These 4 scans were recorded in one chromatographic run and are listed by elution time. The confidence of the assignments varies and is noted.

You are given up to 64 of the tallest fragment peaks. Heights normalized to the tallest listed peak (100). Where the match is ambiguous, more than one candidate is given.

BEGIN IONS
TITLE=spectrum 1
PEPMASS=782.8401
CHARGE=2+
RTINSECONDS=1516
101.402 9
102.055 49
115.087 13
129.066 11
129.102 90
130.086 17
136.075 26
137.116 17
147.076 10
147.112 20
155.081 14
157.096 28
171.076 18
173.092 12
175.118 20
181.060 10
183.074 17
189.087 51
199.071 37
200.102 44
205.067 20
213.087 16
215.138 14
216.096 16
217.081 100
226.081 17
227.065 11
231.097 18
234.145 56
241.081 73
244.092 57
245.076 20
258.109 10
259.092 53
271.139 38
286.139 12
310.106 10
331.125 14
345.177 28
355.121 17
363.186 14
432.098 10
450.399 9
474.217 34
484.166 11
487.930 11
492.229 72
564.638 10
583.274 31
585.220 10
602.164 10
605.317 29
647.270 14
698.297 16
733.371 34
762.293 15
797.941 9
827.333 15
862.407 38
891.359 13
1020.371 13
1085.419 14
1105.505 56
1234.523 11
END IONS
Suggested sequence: SENEN[Deamidated]QEQIEESK (prob. 0.65); else SENENQ[Deamidated]EQIEESK (prob. 0.35)
The fragments leave the site open.
Ions assigned (first sequence):
147.112 y1+
234.145 y2+
363.186 y3+
492.229 y4+
605.317 y5+
733.371 y6+
862.407 y7+
1105.505 y9+
1234.523 y10+
217.081 b2+
331.125 b3+
129.102 y1-H2O+
130.086 y1-NH3+
345.177 y3-H2O+
474.217 y4-H2O+
199.071 b2-H2O+
189.087 a2+
102.055 immonium E

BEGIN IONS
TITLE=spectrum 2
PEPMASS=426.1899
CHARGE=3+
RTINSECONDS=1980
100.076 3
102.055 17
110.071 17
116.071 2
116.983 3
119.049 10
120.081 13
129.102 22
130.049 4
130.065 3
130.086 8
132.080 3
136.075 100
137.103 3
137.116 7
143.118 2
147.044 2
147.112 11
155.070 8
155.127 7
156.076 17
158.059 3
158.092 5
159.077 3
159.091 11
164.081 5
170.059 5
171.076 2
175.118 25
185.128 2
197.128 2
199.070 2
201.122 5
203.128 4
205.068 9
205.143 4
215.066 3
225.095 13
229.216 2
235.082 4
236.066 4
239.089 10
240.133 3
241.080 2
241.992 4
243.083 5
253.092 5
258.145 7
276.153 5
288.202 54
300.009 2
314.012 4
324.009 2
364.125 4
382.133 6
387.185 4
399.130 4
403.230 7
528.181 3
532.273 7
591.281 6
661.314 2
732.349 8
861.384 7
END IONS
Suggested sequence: YDHQ[Deamidated]AEEDLR (prob. 0.75); else YDHQAEEDLR picked at isotope +1 (prob. 0.20)
The extra dalton could be deamidation or an isotope peak.
Ions assigned (first sequence):
175.118 y1+
288.202 y2+
403.230 y3+
532.273 y4+
661.314 y5+
732.349 y6+
861.384 y7+
158.092 y1-NH3+
253.092 int. DH
382.133 int. DHQ[Deamidated]
102.055 immonium E
110.071 immonium H
136.075 immonium Y

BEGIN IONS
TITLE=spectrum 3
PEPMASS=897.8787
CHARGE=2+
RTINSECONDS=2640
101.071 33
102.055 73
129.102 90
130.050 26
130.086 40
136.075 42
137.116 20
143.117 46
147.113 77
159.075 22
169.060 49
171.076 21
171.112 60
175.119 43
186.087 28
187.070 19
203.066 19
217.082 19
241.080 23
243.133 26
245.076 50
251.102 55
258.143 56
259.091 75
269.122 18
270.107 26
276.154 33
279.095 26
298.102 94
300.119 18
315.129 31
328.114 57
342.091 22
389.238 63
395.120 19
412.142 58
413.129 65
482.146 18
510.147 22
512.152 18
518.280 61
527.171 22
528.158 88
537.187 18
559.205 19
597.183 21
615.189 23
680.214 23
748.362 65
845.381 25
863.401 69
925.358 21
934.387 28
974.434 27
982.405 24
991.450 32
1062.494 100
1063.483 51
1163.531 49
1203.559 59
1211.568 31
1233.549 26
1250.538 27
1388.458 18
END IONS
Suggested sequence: QGEDN[Deamidated]STAQDTEELEK (prob. 0.90); else Q[Deamidated]GEDNSTAQDTEELEK (prob. 0.05)
The fragments leave the site open.
Modified residues: deamidation on N5
Formula: C70H111N19O36
Matched intensity: 64%
Ions assigned (first sequence):
147.113 y1+
276.154 y2+
389.238 y3+
518.280 y4+
748.362 y6+
863.401 y7+
991.450 y8+
1062.494 y9+
1163.531 y10+
186.087 b2+
315.129 b3+
129.102 y1-H2O+
130.086 y1-NH3+
258.143 y2-H2O+
845.381 y7-H2O+
974.434 y8-NH3+
1233.549 y11-NH3+
169.060 b2-NH3+
298.102 b3-NH3+
412.142 b4-H2O+
413.129 b4-NH3+
527.171 b5-H2O+
528.158 b5-NH3+
615.189 b6-NH3+
101.071 a1+
159.075 int. GE-CO
187.070 int. GE
203.066 int. N[Deamidated]S
217.082 int. DT
241.080 int. EE-H2O
243.133 int. EL
245.076 int. ED
259.091 int. EE
102.055 immonium E

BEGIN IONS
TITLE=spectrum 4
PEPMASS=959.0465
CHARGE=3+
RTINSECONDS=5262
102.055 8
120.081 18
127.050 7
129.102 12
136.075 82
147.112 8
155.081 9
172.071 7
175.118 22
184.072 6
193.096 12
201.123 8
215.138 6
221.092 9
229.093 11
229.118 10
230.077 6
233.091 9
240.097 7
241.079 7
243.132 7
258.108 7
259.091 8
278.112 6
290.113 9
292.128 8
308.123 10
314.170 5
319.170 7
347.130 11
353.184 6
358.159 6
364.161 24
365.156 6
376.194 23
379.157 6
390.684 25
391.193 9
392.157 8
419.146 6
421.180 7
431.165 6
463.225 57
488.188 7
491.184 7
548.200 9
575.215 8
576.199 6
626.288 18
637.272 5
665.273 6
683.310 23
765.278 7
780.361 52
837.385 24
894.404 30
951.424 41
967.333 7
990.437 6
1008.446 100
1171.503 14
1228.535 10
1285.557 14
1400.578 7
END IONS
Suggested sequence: GGGGYGGSGDGYN[Deamidated]GFGNDGGYGGGGPGYSGGSR (prob. 0.85); else GGGGYGGSGDGYNGFGN[Deamidated]DGGYGGGGPGYSGGSR (prob. 0.10)
The fragments leave the site open.
Modified residues: deamidation on N13
Formula: C119H159N37O48
Matched intensity: 76%
Ions assigned (first sequence):
175.118 y1+
319.170 y3+
376.194 y4+
463.225 y5+
626.288 y6+
683.310 y7+
780.361 y8+
390.684 y8++
837.385 y9+
894.404 y10+
951.424 y11+
1008.446 y12+
1171.503 y13+
1228.535 y14+
1285.557 y15+
1400.578 y16+
172.071 b3+
229.093 b4+
392.157 b5+
765.278 b10+
990.437 y12-H2O+
431.165 b6-H2O+
488.188 b7-H2O+
575.215 b8-H2O+
364.161 a5+
155.081 int. GP
193.096 int. GY-CO
221.092 int. GY
230.077 int. ND
278.112 int. GGY
290.113 int. GYS-H2O
308.123 int. GYS
120.081 immonium F
136.075 immonium Y

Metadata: Sample: Homo sapiens. The sample: material: breast tumour tissue (FFPE) spiked with super-SILAC mix. Enzyme used for proteolysis: trypsin. MS/MS fragmentation: HCD.